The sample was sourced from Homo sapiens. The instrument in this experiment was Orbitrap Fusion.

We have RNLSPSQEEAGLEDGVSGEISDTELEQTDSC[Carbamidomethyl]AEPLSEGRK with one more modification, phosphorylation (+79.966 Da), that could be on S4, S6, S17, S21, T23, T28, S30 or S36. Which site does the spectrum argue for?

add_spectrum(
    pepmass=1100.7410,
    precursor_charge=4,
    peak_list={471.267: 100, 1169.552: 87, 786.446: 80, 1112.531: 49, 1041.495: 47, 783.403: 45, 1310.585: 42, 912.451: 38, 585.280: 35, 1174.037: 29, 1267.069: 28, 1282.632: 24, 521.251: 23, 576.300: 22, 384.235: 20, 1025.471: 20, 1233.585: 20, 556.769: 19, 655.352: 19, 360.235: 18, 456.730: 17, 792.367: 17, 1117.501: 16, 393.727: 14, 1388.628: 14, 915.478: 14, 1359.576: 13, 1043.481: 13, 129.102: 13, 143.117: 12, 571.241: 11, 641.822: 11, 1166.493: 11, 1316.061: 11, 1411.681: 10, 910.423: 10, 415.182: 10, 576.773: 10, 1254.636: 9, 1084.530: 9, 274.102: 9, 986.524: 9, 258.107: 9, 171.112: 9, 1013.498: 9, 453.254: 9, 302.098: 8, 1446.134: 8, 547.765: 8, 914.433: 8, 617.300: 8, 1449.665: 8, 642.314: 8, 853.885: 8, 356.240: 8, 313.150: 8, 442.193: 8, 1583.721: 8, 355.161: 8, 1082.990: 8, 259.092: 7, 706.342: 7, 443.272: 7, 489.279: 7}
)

S21 is the modified position, so the peptide reads RNLSPSQEEAGLEDGVSGEIS[Phospho]DTELEQTDSC[Carbamidomethyl]AEPLSEGRK. Take y18 2+ at 1025.471 and y19 2+ at 1082.990: this evidence fits S21 and not T23. Agreement with y20 2+ at 1166.493 and y23 2+ at 1316.061 is found for S21 but not for S17. What is seen for y16 2+ at 910.423, y18 2+ at 1025.471 and y13 at 1449.665 fits S21 and does not fit T28.

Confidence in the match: fairly confident, 95%
Marked peaks: 471.267 b4, 1169.552 b11, 786.446 y7, 1112.531 b10, 1041.495 b9, 783.403 b7, 912.451 b8, 585.280 b11 2+, 1174.037 y21-H3PO4 2+, 1267.069 y23-H3PO4 2+, 1282.632 b12, 521.251 b9 2+, 384.235 b3, 1025.471 y18 2+, 1233.585 y11, 556.769 b10 2+, 655.352 b6, 360.235 y3, 456.730 b8 2+, 792.367 b15 2+, 1117.501 y20-H3PO4 2+, 393.727 y7 2+, 1388.628 y26-H3PO4 2+, 1359.576 y24 2+, 129.102 y1-H2O, 143.117 int(GL-CO), 571.241 int(PSQEE), 641.822 b12 2+, 1166.493 y20 2+, 1316.061 y23 2+, 1411.681 b13, 910.423 y16 2+, 415.182 int(GLED), 1254.636 a12, 1084.530 a10, 274.102 int(SGE), 986.524 y9, 258.107 int(QE), 171.112 int(GL), 1013.498 a9, 453.254 b4-H2O, 302.098 int(EDG), 1446.134 y27-H3PO4 2+, 547.765 b10-H2O 2+, 617.300 y11 2+, 1449.665 y13, 642.314 b12 2+ iso1, 853.885 y15 2+, 356.240 a3, 313.150 int(PSQ), 442.193 int(PSQE), 1583.721 b15, 1082.990 y19 2+, 259.092 int(EE), 706.342 b13 2+, 443.272 a4, 489.279 y4